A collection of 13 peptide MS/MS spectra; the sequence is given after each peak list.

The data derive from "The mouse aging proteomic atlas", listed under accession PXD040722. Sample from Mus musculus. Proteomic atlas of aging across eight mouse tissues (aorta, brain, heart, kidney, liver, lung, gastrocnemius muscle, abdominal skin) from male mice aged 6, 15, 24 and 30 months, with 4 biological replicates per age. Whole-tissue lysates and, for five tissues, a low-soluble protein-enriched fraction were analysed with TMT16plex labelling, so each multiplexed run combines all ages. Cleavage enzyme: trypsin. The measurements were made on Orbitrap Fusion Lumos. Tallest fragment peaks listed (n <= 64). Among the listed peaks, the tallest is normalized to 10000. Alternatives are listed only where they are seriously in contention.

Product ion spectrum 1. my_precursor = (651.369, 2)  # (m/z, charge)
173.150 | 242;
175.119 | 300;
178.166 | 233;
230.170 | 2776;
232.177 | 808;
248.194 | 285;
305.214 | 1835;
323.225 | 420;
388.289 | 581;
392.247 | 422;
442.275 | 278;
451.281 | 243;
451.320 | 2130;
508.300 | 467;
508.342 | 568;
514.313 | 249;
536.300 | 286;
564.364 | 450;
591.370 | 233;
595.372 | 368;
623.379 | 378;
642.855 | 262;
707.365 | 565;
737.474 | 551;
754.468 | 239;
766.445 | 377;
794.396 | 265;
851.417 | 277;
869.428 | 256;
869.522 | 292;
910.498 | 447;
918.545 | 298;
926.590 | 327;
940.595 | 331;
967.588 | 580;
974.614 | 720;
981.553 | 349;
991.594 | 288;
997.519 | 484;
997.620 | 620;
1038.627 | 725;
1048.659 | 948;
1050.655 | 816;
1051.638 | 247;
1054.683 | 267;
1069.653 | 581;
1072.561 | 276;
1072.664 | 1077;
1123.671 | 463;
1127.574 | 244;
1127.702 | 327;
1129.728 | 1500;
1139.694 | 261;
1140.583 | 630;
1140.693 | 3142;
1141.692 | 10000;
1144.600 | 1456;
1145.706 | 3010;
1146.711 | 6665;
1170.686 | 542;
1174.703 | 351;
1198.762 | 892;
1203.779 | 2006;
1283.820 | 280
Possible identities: {"(tmtpro)-SGSGNSGK(tmtpro)": "90%"}
Mods: a TMTpro tag on the N-terminus and a TMTpro tag on K8
Elemental formula: C41[13C]14H94N12[15N]4O19
Calculated monoisotopic mass: 1300.7232 Da
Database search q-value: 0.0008
Observed mass: 1300.723 Da
Peaks accounted for:
mz,ion
305.214,intact tag
392.247,b1
451.320,y1
508.342,y2
536.300,b3
595.372,y3
642.855,precursor-NH3++
707.365,b5
766.445,y5
794.396,b6
851.417,b7
910.498,y7

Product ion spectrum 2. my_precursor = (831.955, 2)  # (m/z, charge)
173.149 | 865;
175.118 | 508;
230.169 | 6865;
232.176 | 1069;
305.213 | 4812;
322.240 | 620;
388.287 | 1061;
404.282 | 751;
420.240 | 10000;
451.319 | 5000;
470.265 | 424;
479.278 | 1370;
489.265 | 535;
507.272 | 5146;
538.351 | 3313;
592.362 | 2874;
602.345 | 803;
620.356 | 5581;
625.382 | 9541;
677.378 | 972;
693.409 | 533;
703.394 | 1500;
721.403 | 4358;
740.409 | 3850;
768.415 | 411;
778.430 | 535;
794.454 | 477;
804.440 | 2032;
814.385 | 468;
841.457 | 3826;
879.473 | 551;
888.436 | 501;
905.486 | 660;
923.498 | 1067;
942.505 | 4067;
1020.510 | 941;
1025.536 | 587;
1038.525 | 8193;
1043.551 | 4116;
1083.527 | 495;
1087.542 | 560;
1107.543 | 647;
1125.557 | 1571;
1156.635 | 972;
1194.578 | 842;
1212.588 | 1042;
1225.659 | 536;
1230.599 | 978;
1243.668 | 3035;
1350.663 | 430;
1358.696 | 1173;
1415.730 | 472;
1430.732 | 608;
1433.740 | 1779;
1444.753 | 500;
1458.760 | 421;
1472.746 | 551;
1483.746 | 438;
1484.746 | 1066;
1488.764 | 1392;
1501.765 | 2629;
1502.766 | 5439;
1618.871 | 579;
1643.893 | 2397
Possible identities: {"(tmtpro)-DSLTTTDSSK(tmtpro)": "99%"}
Mods: a TMTpro tag on the N-terminus and a TMTpro tag on K10
Elemental formula: C57[13C]14H121N13[15N]4O27
Calculated monoisotopic mass: 1661.8969 Da
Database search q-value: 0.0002
Observed mass: 1661.895 Da
Peaks accounted for:
mz,ion
305.213,intact tag
420.240,b1
451.319,y1
479.278,a2
489.265,b2-H2O
507.272,b2
538.351,y2
592.362,a3
602.345,b3-H2O
620.356,b3
625.382,y3
693.409,a4
703.394,b4-H2O
721.403,b4
740.409,y4
804.440,b5-H2O
841.457,y5
905.486,b6-H2O
923.498,b6
942.505,y6
1020.510,b7-H2O
1025.536,y7-H2O
1038.525,b7
1043.551,y7
1107.543,b8-H2O
1125.557,b8
1156.635,y8
1194.578,b9-H2O
1212.588,b9
1225.659,y9-H2O
1243.668,y9

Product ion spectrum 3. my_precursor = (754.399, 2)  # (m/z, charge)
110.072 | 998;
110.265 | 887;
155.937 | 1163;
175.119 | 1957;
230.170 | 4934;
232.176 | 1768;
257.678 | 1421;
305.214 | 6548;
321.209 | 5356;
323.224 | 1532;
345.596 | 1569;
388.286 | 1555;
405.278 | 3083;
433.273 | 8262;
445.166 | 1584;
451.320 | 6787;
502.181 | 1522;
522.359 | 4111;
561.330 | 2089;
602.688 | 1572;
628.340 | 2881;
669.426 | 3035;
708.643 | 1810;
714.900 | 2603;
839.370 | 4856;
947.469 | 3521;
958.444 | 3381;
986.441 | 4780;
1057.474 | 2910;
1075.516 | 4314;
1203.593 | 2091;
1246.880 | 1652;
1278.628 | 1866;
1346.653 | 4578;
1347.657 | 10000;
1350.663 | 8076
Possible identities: {"[+304.2071]-QQC[+45.9877]EFAK[+304.2071]": "90%"}
Observed mass: 1506.783 Da
Peaks accounted for:
mz,ion
305.214,intact tag
405.278,a1
433.273,b1
451.320,y1
522.359,y2
561.330,b2
669.426,y3
839.370,b4
947.469,y5
958.444,a5
986.441,b5
1057.474,b6
1075.516,y6

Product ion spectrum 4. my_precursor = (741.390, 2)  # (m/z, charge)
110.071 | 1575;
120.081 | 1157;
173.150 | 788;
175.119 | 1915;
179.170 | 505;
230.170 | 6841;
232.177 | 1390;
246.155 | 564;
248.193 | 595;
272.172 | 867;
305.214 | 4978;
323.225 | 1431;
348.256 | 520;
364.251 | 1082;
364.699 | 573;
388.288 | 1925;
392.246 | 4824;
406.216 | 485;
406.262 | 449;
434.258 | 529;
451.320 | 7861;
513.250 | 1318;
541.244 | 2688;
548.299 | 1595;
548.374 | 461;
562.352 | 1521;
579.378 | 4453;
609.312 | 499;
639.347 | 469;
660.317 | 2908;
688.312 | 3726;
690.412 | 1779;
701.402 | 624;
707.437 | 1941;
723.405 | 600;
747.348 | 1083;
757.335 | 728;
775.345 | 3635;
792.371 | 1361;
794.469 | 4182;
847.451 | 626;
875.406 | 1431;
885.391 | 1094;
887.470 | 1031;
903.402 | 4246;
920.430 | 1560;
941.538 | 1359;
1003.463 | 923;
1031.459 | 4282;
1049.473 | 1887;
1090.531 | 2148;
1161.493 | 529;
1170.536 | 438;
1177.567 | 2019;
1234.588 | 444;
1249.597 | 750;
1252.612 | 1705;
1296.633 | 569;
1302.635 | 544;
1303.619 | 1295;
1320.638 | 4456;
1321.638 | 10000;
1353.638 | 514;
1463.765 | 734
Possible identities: {"[+304.2071]-SC[+45.9877]FSQQK[+304.2071]": "90%"}
Observed mass: 1480.765 Da
Peaks accounted for:
mz,ion
120.081,immonium F
305.214,intact tag
364.251,a1
392.246,b1
451.320,y1
513.250,a2
541.244,b2
562.352,y2-NH3
579.378,y2
660.317,a3
688.312,b3
690.412,y3-NH3
707.437,y3
747.348,a4
757.335,b4-H2O
775.345,b4
794.469,y4
875.406,a5
885.391,b5-H2O
903.402,b5
941.538,y5
1003.463,a6
1031.459,b6
1090.531,y6

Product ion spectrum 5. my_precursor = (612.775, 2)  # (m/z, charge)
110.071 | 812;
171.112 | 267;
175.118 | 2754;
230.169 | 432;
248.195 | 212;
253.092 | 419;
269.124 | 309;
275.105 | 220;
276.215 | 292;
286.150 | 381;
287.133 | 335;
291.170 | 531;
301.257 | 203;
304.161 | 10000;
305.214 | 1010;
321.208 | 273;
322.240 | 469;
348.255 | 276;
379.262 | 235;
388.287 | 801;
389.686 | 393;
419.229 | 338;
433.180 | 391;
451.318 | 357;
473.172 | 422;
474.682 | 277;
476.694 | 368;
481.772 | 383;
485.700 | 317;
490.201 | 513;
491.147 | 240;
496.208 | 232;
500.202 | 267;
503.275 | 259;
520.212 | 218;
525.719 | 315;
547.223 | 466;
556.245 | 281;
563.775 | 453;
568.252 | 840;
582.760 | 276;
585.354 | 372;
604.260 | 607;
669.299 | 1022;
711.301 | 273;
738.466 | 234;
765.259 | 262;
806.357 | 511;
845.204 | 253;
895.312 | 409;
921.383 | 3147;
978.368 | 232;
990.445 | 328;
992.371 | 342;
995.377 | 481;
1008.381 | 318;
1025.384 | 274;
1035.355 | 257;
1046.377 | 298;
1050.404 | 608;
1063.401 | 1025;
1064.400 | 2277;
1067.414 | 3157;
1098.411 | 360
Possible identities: {"[+304.2071]-C[+45.9877]NTHDER": "90%"}
Observed mass: 1223.535 Da
Peaks accounted for:
mz,ion
110.071,immonium H
175.118,y1
253.092,int(HD)
286.150,y2-H2O
287.133,y2-NH3
304.161,y2
305.214,intact tag
525.719,b6++
556.245,y4
568.252,b2
604.260,precursor-NH3++
669.299,b3
806.357,b4
921.383,b5

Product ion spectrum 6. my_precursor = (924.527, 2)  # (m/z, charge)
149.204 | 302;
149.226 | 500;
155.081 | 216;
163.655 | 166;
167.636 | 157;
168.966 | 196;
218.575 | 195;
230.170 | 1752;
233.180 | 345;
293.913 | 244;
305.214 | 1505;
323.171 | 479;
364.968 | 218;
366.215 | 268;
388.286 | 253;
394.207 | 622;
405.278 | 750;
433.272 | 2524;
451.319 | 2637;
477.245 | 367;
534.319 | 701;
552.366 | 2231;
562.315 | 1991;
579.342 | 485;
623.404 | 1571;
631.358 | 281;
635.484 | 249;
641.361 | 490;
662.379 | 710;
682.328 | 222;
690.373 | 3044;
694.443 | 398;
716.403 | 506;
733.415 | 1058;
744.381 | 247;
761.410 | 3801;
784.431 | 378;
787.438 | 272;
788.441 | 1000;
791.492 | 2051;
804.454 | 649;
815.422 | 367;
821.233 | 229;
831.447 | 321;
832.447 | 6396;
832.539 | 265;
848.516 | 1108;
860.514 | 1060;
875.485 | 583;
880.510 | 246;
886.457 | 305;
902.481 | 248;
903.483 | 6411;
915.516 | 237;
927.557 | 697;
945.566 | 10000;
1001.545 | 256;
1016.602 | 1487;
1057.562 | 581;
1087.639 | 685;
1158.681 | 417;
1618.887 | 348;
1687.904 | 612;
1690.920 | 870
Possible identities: {"(tmtpro)-QEQAAAPGPAATK(tmtpro)": "99%"}
Mods: a TMTpro tag on the N-terminus and a TMTpro tag on K13
Elemental formula: C68[13C]14H136N18[15N]4O25
Calculated monoisotopic mass: 1847.0398 Da
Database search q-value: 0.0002
Observed mass: 1847.039 Da
Peaks accounted for:
mz,ion
155.081,int(PG)
305.214,intact tag
323.171,int(APGP)
394.207,int(PGPAA)
405.278,a1
433.272,b1
451.319,y1
534.319,a2
552.366,y2
562.315,b2
623.404,y3
662.379,a3
690.373,b3
694.443,y4
733.415,a4
744.381,b4-NH3
761.410,b4
791.492,y5
804.454,a5
815.422,b5-NH3
832.447,b5
848.516,y6
875.485,a6
886.457,b6-NH3
903.483,b6
915.516,precursor-H2O++
927.557,y7-H2O
945.566,y7
1016.602,y8
1057.562,b8
1087.639,y9
1158.681,y10

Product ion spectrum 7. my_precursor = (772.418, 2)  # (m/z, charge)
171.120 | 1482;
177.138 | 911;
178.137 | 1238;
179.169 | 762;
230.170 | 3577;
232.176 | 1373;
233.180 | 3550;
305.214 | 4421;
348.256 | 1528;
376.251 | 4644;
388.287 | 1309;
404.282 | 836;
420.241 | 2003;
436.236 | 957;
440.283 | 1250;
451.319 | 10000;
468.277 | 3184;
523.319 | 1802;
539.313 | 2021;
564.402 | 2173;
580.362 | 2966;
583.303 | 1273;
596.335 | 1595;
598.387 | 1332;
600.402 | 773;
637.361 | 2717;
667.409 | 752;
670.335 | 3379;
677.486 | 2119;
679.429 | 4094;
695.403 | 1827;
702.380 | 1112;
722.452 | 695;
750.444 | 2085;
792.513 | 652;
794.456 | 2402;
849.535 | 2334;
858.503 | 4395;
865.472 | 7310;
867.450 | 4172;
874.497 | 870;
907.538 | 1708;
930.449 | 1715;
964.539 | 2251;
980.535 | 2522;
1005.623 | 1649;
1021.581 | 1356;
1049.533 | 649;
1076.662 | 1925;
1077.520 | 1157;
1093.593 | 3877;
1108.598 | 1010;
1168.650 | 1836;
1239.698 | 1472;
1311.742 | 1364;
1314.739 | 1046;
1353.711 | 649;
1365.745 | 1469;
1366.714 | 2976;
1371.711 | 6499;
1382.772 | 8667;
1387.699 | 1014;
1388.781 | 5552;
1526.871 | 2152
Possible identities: {"(tmtpro)-DYSPYYK(tmtpro)": "90%"}
Mods: a TMTpro tag on the N-terminus and a TMTpro tag on K7
Elemental formula: C61[13C]14H108N10[15N]4O20
Calculated monoisotopic mass: 1542.8215 Da
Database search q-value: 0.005
Observed mass: 1542.821 Da
Peaks accounted for:
mz,ion
305.214,intact tag
420.241,b1
451.319,y1
583.303,b2
670.335,b3
874.497,y4
930.449,b5

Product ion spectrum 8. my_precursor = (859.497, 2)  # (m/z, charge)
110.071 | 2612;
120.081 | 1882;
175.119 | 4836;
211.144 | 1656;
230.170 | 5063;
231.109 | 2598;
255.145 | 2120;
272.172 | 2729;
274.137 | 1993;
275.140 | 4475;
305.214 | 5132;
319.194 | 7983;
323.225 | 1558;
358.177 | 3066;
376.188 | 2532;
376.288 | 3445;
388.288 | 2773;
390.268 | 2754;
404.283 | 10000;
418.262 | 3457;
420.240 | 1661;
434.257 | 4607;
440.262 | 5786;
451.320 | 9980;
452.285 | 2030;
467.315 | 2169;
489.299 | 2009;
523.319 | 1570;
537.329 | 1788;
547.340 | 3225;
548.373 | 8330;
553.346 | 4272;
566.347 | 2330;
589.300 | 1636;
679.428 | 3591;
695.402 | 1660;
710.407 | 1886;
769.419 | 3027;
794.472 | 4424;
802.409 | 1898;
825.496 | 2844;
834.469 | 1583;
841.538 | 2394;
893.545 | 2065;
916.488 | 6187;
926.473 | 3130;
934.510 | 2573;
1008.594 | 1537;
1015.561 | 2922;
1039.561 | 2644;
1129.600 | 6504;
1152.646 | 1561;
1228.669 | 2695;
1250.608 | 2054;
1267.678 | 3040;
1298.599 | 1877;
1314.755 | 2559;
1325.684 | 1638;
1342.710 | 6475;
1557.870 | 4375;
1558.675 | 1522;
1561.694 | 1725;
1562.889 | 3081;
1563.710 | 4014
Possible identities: {"(tmtpro)-ELYSEILDK(tmtpro)": "99%"}
Mods: a TMTpro tag on the N-terminus and a TMTpro tag on K9
Elemental formula: C66[13C]14H130N12[15N]4O24
Calculated monoisotopic mass: 1716.9795 Da
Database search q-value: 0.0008
Observed mass: 1716.979 Da
Peaks accounted for:
mz,ion
305.214,intact tag
434.257,b1
451.320,y1
547.340,b2
566.347,y2
679.428,y3
710.407,b3
926.473,b5
1008.594,y6
1039.561,b6
1152.646,b7
1267.678,b8

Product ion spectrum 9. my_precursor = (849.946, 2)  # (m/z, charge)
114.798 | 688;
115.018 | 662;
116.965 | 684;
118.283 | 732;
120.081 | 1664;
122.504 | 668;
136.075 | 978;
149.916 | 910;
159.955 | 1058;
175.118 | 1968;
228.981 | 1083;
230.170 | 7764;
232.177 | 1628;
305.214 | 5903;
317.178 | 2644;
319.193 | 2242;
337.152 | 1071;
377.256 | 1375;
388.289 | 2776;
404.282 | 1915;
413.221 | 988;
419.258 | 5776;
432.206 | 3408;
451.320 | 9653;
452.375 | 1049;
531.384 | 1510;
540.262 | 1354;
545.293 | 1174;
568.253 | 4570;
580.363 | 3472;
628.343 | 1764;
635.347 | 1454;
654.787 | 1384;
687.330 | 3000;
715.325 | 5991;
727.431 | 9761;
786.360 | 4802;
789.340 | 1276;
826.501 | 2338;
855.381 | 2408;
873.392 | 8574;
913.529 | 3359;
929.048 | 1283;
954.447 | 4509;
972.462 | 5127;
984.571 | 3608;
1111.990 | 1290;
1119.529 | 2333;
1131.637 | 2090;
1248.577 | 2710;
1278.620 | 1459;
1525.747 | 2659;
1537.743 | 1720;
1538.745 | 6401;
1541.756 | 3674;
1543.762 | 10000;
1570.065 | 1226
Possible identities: {"[+304.2071]-NC[+45.9877]FASVFEK[+304.2071]": "90%"}
Observed mass: 1697.877 Da
Peaks accounted for:
mz,ion
120.081,immonium F
305.214,intact tag
419.258,b1
451.320,y1
540.262,a2
568.253,b2
580.363,y2
687.330,a3
715.325,b3
727.431,y3
786.360,b4
826.501,y4
855.381,b5-H2O
873.392,b5
913.529,y5
954.447,b6-H2O
972.462,b6
984.571,y6
1119.529,b7
1131.637,y7
1248.577,b8

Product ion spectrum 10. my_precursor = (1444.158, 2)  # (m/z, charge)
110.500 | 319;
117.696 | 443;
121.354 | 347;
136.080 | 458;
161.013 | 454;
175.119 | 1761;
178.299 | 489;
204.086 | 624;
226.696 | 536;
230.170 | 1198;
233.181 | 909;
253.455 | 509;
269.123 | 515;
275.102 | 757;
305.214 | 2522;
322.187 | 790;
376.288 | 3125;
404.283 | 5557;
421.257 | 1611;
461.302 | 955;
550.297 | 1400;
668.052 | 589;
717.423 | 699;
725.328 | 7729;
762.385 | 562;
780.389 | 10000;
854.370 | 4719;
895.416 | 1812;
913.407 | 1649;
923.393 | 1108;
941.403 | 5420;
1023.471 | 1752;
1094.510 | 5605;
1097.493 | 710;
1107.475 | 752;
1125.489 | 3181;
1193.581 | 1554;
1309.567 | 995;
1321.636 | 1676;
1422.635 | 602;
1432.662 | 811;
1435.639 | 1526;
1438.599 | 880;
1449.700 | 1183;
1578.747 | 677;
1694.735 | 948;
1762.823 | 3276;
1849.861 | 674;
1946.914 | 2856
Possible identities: {"[+304.2071]-VGC[+45.9877]DESPSPSEQQVAQDTEEVFR": "90%"}
Observed mass: 2886.301 Da
Peaks accounted for:
mz,ion
175.119,y1
305.214,intact tag
322.187,y2
376.288,a1
404.283,b1
421.257,y3
461.302,b2
550.297,y4
725.328,b4
762.385,y6-H2O
780.389,y6
854.370,b5
895.416,y7
913.407,a6
923.393,b6-H2O
941.403,b6
1023.471,y8
1094.510,y9
1097.493,a8
1107.475,b8-H2O
1125.489,b8
1193.581,y10
1309.567,b10
1321.636,y11
1432.662,y12-NH3
1435.639,precursor-NH3++
1449.700,y12
1578.747,y13
1694.735,b13
1762.823,y15
1849.861,y16
1946.914,y17

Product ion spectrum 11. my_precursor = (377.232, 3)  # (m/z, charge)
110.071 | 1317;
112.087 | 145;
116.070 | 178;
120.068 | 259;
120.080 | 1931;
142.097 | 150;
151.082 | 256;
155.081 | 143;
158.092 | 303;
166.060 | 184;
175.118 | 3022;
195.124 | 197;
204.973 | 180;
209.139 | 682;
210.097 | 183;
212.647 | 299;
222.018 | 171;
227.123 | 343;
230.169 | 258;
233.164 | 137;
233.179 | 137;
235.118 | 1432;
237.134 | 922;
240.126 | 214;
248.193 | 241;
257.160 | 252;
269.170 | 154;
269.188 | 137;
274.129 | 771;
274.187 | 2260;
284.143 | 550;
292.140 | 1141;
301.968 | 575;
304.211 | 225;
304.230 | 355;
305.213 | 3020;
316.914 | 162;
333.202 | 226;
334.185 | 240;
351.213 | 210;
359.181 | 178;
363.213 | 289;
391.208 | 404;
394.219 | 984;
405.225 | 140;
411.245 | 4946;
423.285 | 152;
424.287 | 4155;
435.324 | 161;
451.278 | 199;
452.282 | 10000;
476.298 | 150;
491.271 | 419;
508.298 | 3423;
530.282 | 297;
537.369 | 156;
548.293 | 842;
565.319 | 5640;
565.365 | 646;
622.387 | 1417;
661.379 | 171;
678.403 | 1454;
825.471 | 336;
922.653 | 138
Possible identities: {"(tmtpro)-FIGPHVR": "99%"}
Mods: a TMTpro tag on the N-terminus
Elemental formula: C47[13C]7H85N13[15N]2O11
Calculated monoisotopic mass: 1128.6729 Da
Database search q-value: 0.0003
Observed mass: 1128.674 Da
Peaks accounted for:
mz,ion
110.071,immonium H
112.087,immonium R-NH3
120.080,immonium F
155.081,int(GP)
158.092,y1-NH3
175.118,y1
209.139,int(HV-CO)
235.118,int(PH)
237.134,int(HV)
257.160,y2-NH3
274.187,y2
292.140,int(GPH)
305.213,intact tag
334.185,int(PHV)
391.208,int(GPHV)
394.219,y3-NH3
405.225,int(IGPH)
411.245,y3
424.287,a1
452.282,b1
491.271,y4-NH3
508.298,y4
537.369,a2
548.293,y5-NH3
565.319,y5
565.365,b2
622.387,b3
661.379,y6-NH3
678.403,y6

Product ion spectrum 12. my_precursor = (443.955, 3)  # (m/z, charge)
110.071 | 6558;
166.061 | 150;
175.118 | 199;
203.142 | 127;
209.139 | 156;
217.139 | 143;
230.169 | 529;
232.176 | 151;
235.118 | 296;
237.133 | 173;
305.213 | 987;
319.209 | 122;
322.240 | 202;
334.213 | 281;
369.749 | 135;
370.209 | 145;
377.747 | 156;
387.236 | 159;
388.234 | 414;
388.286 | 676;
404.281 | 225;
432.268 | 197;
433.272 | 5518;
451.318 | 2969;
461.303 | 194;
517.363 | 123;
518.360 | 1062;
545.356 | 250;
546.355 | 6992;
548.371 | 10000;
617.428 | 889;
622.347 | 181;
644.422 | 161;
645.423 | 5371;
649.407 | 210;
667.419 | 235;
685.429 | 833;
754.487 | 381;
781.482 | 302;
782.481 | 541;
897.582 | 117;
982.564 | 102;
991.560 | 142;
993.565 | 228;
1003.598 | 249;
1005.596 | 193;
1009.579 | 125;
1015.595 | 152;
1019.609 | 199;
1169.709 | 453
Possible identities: {"(tmtpro)-GALVHPK(tmtpro)": "98%"}
Mods: a TMTpro tag on the N-terminus and a TMTpro tag on K7
Elemental formula: C49[13C]14H106N12[15N]4O14
Calculated monoisotopic mass: 1328.8426 Da
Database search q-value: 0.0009
Observed mass: 1328.843 Da
Peaks accounted for:
mz,ion
110.071,immonium H
209.139,int(VH-CO)
235.118,int(HP)
237.133,int(VH)
305.213,intact tag
433.272,b2
451.318,y1
518.360,a3
546.355,b3
548.371,y2
617.428,a4
645.423,b4
667.419,y3-H2O
685.429,y3
754.487,a5
782.481,b5
897.582,y5

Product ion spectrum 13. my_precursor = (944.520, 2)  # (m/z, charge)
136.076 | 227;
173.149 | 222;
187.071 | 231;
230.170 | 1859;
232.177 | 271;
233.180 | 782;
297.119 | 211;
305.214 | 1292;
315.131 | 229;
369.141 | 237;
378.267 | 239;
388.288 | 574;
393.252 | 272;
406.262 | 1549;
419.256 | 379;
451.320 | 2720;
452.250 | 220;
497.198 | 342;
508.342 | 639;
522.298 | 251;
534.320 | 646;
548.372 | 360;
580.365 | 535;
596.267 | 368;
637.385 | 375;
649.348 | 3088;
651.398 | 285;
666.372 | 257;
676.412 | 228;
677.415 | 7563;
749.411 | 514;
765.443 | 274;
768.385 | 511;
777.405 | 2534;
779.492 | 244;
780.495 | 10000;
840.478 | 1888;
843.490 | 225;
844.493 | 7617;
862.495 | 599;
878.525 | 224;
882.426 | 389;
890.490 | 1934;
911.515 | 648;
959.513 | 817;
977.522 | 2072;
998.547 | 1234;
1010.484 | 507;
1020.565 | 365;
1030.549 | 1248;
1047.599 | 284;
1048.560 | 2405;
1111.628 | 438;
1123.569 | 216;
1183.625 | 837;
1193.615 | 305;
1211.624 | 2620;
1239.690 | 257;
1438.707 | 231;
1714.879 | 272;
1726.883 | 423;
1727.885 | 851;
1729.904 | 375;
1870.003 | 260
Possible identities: {"(tmtpro)-TQDQLSAYPEK(tmtpro)": "99%"}
Mods: a TMTpro tag on the N-terminus and a TMTpro tag on K11
Elemental formula: C71[13C]14H136N16[15N]4O27
Calculated monoisotopic mass: 1887.0235 Da
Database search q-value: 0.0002
Observed mass: 1887.025 Da
Peaks accounted for:
mz,ion
136.076,immonium Y
305.214,intact tag
378.267,a1
406.262,b1
451.320,y1
534.320,b2
580.365,y2
649.348,b3
677.415,y3
749.411,a4
777.405,b4
840.478,y4
862.495,a5
890.490,b5
911.515,y5
959.513,b6-H2O
977.522,b6
998.547,y6
1020.565,a7
1030.549,b7-H2O
1048.560,b7
1111.628,y7
1183.625,a8
1193.615,b8-H2O
1211.624,b8
1239.690,y8